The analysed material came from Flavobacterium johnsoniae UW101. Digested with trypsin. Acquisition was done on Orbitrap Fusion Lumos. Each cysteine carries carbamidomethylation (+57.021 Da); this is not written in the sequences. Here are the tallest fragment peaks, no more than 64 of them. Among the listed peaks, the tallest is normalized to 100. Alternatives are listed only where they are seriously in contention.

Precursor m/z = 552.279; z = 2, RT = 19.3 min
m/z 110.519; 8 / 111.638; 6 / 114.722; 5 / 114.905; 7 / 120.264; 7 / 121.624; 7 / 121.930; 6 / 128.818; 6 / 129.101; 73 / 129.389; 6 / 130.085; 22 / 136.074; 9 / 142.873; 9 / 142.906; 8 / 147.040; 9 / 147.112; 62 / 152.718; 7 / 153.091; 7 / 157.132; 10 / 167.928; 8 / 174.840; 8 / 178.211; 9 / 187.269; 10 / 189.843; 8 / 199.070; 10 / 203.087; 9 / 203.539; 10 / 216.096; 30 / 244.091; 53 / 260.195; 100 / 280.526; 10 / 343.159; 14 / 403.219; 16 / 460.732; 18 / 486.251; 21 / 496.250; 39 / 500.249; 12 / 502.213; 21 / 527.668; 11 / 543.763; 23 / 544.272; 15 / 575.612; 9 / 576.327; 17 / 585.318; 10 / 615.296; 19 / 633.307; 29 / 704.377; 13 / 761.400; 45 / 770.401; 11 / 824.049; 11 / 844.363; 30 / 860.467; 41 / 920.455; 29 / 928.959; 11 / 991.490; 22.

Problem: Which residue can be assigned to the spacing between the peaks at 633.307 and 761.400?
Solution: Gap of 128.093 observed, consistent with residue mass 128.095 for lysine (K).

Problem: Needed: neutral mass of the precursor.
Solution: Result 1102.543 Da; calc: (m/z − 1.00728) × 2.

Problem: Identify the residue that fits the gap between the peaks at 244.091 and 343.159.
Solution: The difference is 99.068, which corresponds to valine (V), residue mass 99.068.

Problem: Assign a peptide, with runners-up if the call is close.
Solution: NEVKEEDLK
ID confidence: 99%

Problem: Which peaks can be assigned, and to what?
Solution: 129.101 = y1-H2O, 130.085 = y1-NH3, 147.112 = y1, 216.096 = a2, 244.091 = b2, 260.195 = y2, 343.159 = b3, 486.251 = y4-H2O, 502.213 = int KEED, 543.763 = prec-NH3²⁺, 615.296 = y5-H2O, 633.307 = y5, 761.400 = y6, 844.363 = b7, 860.467 = y7